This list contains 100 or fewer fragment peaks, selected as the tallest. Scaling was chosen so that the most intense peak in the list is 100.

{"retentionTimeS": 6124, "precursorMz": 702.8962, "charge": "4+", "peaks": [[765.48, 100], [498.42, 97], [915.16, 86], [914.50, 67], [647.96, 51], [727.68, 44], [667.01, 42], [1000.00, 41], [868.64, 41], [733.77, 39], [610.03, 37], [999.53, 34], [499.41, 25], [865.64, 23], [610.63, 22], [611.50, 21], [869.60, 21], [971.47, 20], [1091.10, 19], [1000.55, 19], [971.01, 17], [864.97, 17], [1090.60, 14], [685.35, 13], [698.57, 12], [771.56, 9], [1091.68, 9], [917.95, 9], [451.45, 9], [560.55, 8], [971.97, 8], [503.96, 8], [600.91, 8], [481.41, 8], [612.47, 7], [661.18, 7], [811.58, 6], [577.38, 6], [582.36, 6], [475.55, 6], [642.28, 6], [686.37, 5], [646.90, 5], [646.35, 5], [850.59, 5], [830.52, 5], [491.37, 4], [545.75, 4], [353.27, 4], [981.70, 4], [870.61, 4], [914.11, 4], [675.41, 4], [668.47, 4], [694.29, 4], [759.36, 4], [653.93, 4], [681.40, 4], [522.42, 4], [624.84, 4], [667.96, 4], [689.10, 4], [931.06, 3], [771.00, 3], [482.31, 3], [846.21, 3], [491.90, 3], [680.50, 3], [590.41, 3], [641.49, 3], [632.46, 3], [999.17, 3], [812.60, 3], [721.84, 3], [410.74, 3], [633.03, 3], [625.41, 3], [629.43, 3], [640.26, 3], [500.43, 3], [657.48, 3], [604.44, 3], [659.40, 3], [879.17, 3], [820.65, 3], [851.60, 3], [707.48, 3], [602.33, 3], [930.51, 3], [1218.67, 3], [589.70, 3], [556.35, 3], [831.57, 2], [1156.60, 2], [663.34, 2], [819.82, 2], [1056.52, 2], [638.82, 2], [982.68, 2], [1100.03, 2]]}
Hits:
  [TMTpro]-SAPFIEGIEGDHGNVIGLSLPLLR | very likely, 90%
PTMs: a TMTpro tag on the N-terminus | Elemental formula: C121[13C]7H207N31[15N]2O37 | Monoisotopic mass: 2807.5506 Da | Share of listed intensity explained: 31% | Bonds covered: 8 of 23 | From protein: Nucleoside triphosphate pyrophosphatase (KY5_5059c, A0A291QEY5)
Assigned peaks:
498.42,y4+
499.41,y4+ isotope
560.55,b3+ or b8++
698.57,y6+
707.48,b4+
811.58,y7+
812.60,y7+ isotope
820.65,b5+
864.97,b14++
868.64,y8+
869.60,y8+ isotope
914.50,b15++
971.47,b16++
981.70,y9+
982.68,y9+ isotope
1000.00,b17++
1090.60,b19-H2O++

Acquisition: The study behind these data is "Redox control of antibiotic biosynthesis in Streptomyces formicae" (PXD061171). The sample was prepared from Streptomyces formicae. Sample conditions: material: whole-cell biomass; medium: SFM agar; time: 5 days growth. The proteins were cleaved with trypsin. MS/MS on Orbitrap Eclipse, fragmentation by CID. Low-resolution MS/MS; allow 0.5 m/z on fragment masses.